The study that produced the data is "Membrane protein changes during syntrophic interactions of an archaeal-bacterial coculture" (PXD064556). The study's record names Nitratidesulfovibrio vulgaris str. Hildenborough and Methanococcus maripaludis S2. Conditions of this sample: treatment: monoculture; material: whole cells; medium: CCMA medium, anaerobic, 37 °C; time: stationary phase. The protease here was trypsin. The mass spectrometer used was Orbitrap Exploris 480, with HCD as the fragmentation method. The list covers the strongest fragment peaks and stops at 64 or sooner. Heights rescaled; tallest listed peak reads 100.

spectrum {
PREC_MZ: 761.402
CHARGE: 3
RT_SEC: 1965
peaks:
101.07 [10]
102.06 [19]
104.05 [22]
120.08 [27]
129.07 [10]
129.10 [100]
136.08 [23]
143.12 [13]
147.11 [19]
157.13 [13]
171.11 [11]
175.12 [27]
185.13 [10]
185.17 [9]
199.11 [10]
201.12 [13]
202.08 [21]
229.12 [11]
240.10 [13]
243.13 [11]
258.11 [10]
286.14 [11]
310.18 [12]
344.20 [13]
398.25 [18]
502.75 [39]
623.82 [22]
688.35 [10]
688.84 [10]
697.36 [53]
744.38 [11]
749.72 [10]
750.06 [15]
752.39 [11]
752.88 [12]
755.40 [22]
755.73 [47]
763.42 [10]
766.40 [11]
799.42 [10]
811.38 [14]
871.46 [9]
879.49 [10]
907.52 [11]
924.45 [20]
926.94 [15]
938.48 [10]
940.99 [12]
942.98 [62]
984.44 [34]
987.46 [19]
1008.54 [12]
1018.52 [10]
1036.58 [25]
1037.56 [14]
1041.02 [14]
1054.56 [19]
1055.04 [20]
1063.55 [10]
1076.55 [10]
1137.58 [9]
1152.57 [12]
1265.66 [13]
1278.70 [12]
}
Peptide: LAGRPIAVEELEGMEREINR
Assignment confidence: 90%
Backbone bonds with an ion: 7 of 19 | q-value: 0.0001 | Source protein: Flagella accessory protein D (flaD, Q6LWN9) | Residues: 292-311 | Organism: Methanococcus maripaludis | Residues the ladder does not order: L1-A2, G3-R4, P5-E10, L11-E12, G13-E15, R16-E17, I18-N19
Peak assignments: y_1 (175.12) | y_5++ (344.20) | y_8++ (502.75) | y_10++ (623.82) | y_16++ (942.98) | b_2 (185.13) | b_4 (398.25) | b_10 (1036.58) | b_12 (1278.70) | b_17++ (940.99) | b_19++ (1054.56) | y_8-NH3 (987.46) | y_18-NH3++ (1041.02) | y_19-NH3++ (1076.55) | a_2 (157.13) | prec-H2O+++ (755.40) | prec-NH3+++ (755.73) | imm. E (102.06) | imm. M (104.05)